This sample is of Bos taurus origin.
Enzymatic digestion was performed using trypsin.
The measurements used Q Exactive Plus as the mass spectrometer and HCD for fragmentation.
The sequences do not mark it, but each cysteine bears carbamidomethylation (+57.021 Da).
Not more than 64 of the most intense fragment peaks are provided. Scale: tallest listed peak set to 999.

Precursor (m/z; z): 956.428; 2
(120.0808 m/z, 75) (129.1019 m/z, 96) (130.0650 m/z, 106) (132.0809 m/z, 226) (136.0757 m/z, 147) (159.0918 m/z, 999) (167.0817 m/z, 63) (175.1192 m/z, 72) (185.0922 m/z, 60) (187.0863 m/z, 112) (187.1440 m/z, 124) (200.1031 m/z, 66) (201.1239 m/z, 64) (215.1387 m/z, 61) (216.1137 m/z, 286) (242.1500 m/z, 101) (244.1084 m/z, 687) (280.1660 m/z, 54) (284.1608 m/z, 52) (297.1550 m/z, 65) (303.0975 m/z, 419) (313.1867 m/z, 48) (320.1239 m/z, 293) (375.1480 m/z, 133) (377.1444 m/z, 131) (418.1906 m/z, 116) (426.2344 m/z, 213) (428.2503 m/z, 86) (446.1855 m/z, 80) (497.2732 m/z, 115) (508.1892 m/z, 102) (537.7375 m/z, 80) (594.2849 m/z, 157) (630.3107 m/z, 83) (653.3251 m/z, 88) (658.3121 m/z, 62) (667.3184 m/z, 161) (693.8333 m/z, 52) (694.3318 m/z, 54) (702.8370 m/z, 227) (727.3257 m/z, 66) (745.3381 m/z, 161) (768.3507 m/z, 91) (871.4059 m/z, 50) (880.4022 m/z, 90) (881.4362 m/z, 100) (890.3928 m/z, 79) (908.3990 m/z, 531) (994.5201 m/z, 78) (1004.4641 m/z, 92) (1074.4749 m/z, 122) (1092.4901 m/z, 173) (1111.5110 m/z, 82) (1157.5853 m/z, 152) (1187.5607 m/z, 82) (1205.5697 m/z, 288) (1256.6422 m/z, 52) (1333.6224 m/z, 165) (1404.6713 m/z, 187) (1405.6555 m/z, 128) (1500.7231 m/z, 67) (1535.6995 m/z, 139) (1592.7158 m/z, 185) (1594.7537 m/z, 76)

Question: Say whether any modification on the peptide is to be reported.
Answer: Nope.

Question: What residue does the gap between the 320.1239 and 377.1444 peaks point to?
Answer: The interval measures 57.0205 and matches glycine (G), residue mass 57.0215.

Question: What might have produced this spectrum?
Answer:
- KGELSDDYPSLQAMGWD - 0.99

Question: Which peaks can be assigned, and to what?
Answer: y2 +WD (320.12); y3 +G (377.14); y4 +M (508.19); y9 (1004.46); b4 (428.25); b6 +SD (630.31); b7 +D (745.34); b8 +Y (908.40); b10 +PS (1092.49); b11 +L (1205.57); b12 +Q (1333.62); b12++ (667.32); b13 +A (1404.67); b13++ (702.84); b14 +M (1535.70); b14++ (768.35); b15 +G (1592.72); b3-H2O (297.16); b5-H2O (497.27); b7-H2O (727.33); b8-H2O (890.39); b8-NH3++ (446.19); b10-H2O (1074.47); b10-H2O++ (537.74); b11-H2O (1187.56); b11-H2O++ (594.28); b12-H2O++ (658.31); b13-H2O++ (693.83); b13-NH3++ (694.33); a8 (880.40); internal PS-H2O (167.08); internal PS (185.09); internal QA (200.10); internal LS (201.12); internal GW-CO (216.11); internal LQ (242.15); internal GW (244.11); internal LQA (313.19); internal MGW (375.15); internal PSLQ (426.23); immonium Y (136.08); immonium W (159.09)